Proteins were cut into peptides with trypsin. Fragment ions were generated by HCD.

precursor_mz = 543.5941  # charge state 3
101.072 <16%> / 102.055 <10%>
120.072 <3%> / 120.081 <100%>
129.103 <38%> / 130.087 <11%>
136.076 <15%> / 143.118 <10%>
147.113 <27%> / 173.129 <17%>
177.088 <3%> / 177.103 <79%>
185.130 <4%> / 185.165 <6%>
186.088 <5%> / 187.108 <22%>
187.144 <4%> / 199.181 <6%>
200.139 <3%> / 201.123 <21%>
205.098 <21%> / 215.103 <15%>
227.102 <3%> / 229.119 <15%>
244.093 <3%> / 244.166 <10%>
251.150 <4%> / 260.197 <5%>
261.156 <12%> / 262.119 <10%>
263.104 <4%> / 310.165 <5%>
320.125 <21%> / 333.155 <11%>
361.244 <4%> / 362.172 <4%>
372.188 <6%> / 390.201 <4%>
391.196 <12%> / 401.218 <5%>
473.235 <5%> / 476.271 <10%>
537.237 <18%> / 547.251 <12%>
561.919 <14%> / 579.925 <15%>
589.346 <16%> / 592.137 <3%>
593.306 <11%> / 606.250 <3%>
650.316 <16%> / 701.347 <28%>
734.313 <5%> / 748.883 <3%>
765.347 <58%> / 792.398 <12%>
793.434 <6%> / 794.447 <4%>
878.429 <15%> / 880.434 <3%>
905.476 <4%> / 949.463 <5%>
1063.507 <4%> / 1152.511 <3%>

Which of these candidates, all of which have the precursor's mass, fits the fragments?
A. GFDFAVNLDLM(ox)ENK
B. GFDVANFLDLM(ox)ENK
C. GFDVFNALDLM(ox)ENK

Best fit: C
The b and y ions that match come to 9 for A, 9 for B and 11 for C.

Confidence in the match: 99%
Fragment ions:
147.113,y1+ +K
261.156,y2+ +N
390.201,y3+ +E
537.237,y4+ +M(ox)
650.316,y5+ +L
765.347,y6+ +D
878.429,y7+ +L
949.463,y8+ +A
1063.507,y9+ +N
205.098,b2+ +GF
320.125,b3+ +D
129.103,y1-H2O+
130.087,y1-NH3+
372.188,y3-H2O+
473.235,y4-CH4SO+
701.347,y6-CH4SO+
734.313,b7-NH3+
177.103,a2+
185.130,int. AL
186.088,int. NA
187.108,int. DV-CO
201.123,int. LD-CO
215.103,int. DV
229.119,int. LD
244.093,int. EN
262.119,int. FN
263.104,int. FD
333.155,int. FNA
362.172,int. FDV
102.055,imm(E)
120.081,imm(F)